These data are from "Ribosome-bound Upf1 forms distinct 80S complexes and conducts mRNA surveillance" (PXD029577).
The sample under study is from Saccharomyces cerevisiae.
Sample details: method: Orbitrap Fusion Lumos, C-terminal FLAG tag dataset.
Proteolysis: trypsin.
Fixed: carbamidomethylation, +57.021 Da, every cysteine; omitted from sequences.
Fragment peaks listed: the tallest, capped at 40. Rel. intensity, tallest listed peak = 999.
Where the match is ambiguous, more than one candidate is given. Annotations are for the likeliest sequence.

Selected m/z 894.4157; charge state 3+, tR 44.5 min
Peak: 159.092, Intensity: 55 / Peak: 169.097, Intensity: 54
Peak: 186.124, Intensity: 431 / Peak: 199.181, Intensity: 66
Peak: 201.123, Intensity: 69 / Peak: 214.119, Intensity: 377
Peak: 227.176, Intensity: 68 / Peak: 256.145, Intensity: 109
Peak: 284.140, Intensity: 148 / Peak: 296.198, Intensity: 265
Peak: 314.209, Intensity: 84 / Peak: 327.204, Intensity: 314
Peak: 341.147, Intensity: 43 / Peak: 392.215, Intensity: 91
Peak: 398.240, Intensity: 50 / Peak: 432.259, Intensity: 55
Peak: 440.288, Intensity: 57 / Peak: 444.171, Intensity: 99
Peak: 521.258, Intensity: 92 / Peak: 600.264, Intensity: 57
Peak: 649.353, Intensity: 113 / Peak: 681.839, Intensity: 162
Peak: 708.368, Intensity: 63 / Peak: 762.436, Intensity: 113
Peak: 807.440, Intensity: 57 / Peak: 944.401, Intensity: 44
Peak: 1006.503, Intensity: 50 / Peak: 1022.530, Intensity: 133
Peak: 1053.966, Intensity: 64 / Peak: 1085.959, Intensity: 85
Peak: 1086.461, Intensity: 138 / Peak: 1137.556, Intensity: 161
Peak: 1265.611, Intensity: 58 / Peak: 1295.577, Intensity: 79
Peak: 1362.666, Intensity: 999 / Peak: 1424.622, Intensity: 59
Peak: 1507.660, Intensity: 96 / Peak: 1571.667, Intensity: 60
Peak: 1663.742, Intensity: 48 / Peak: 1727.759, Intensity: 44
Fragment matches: 392.215 y4 | 521.258 y5 +E | 649.353 y6 +K | 762.436 y7 +I | 1006.503 y9 +ED | 1295.577 y11 +CE | 1424.622 y12 +E | 1571.667 y13 +M[Oxidation] | 1727.759 y15 +GV | 944.401 y16++ +C | 1085.959 y18++ +PW | 214.119 b2 +NV | 327.204 b3 +I | 440.288 b4 +L | 201.123 y2-NH3 | 1507.660 y13-CH4SO | 1663.742 y15-CH4SO | 1053.966 y18-CH4SO++ | 186.124 a2 | 169.097 int(AP) | 199.181 int(IL-CO) | 227.176 int(IL) | 256.145 int(PW-CO) | 284.140 int(PW) | 444.171 int(PWC) | 600.264 int(PWCGV) | 159.092 imm W | 1086.461 y18++ 13C
Peptide call: NVILAPWCGVM[Oxidation]ECEEDIKESSAK
Probability: 0.99
Calculated monoisotopic mass: 2680.2183 Da | Precursor error: +2.6 ppm | Matched intensity: 59% | Bond coverage: 14 of 22 | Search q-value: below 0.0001 | From protein: Putative proline--tRNA ligase YHR020W (YHR020W, P38708) | Species: Saccharomyces cerevisiae | Order not shown by the fragments: N1-V2, P6-W7, G9-V10, C13-E14, E15-D16, S20-K23